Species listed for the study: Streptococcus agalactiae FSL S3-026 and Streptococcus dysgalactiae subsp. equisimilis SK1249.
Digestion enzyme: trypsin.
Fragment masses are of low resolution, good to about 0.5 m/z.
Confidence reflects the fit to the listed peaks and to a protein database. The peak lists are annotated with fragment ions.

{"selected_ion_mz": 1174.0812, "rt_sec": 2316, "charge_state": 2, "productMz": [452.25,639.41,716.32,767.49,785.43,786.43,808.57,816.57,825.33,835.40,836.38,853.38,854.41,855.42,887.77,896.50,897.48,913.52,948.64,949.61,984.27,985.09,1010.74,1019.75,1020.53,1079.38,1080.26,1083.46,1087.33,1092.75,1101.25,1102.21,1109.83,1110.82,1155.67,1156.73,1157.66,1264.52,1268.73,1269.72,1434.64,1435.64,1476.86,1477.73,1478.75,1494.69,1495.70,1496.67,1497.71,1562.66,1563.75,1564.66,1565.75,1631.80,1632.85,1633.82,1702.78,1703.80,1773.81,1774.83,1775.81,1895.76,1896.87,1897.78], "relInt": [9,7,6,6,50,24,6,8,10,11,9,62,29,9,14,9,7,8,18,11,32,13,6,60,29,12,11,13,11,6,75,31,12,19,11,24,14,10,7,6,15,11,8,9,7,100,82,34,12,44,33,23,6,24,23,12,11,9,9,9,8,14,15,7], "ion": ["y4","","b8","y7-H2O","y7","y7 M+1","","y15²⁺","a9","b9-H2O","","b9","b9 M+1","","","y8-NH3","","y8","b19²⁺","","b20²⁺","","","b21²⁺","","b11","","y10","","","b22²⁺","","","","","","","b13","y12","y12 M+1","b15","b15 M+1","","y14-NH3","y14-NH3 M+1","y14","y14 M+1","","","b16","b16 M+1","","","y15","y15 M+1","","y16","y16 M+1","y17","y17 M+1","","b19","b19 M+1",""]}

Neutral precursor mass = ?
Computed: 2346.148 Da. Method: (m/z − 1.00728) × 2.

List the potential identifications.
STTNAVAAHPENAGLQPHVAAYK 0.90

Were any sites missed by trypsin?
Missed sites: 0.

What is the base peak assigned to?
m/z 1494.69, ion y14, the last 14 residues (PENAGLQPHVAAYK), charge 1+.

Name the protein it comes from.
Sip (sip, B5G543, Streptococcus agalactiae), residues 312 to 334 (other genes whose proteins hold it: 2).

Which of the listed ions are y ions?
y4, y7, y8, y10, y12, y14, y15, y16 and y17.